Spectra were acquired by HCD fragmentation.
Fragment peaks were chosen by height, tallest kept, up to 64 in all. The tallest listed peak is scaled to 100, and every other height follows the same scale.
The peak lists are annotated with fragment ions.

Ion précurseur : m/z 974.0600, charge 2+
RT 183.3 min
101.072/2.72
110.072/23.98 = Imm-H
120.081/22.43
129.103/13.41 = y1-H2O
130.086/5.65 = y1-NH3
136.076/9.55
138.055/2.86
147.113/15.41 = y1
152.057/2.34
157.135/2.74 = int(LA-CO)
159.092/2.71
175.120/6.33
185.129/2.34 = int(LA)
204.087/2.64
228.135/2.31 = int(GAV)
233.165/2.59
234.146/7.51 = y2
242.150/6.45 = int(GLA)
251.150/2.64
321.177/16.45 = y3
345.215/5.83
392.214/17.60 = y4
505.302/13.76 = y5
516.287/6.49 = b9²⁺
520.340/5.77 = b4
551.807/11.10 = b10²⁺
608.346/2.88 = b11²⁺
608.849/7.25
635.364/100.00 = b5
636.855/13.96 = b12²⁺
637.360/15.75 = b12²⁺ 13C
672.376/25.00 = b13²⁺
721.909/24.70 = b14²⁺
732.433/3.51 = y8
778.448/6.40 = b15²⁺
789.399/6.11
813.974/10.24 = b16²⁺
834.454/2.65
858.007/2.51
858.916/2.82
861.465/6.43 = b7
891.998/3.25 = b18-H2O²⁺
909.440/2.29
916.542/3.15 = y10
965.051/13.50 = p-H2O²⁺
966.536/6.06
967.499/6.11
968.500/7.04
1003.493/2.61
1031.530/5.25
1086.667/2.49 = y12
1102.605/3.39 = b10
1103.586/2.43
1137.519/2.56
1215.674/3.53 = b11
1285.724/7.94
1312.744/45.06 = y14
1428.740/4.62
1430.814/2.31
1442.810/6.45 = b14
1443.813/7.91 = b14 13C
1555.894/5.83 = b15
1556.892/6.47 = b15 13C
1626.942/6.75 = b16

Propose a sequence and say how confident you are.
  HRILDPEGLALGAVIASSK (99%)

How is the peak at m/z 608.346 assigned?
The m/z 608.346 peak is b11²⁺, meaning the first 11 residues (HRILDPEGLAL), charge 2+.

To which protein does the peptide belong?
pre-rRNA 2'-O-ribose RNA methyltransferase FTSJ3 (FTSJ3, Q8IY81), residues 660 to 678.